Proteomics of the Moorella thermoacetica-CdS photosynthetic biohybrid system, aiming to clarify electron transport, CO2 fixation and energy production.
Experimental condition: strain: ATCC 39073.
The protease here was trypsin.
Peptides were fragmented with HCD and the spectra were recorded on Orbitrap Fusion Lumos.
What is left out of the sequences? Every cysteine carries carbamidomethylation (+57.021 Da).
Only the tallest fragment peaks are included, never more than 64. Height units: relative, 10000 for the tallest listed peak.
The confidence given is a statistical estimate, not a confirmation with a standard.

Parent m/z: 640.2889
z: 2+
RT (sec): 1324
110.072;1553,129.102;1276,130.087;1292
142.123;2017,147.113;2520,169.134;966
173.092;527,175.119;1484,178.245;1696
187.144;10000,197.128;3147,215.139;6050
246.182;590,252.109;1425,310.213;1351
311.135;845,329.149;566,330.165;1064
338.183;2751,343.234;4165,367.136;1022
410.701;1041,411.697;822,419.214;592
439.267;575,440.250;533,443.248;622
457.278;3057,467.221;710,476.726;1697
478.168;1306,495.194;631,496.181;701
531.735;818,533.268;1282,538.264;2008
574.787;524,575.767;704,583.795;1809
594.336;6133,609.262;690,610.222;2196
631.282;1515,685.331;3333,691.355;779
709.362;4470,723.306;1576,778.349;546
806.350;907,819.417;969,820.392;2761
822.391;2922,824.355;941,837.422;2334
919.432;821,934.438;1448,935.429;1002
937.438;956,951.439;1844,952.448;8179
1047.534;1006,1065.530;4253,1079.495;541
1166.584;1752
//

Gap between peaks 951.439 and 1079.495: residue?
The spacing comes out at 128.056. That corresponds to glutamine (Q), residue mass 128.059.

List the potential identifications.
EAQEHFAEYR
Confidence: 0.99

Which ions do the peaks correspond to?
175.119 y1; 338.183 y2; 467.221 y3; 538.264 y4; 685.331 y5; 822.391 y6; 411.697 y6++; 951.439 y7; 1079.495 y8; 575.767 y9++; 329.149 b3; 531.735 y8-NH3++; 311.135 b3-H2O; 173.092 a2; 631.282 precursor-H2O++; 110.072 immonium H

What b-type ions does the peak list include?
b3.

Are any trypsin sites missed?
No site was missed.

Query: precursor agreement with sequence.
Theoretical m/z 640.2887; mass error +0.3 ppm.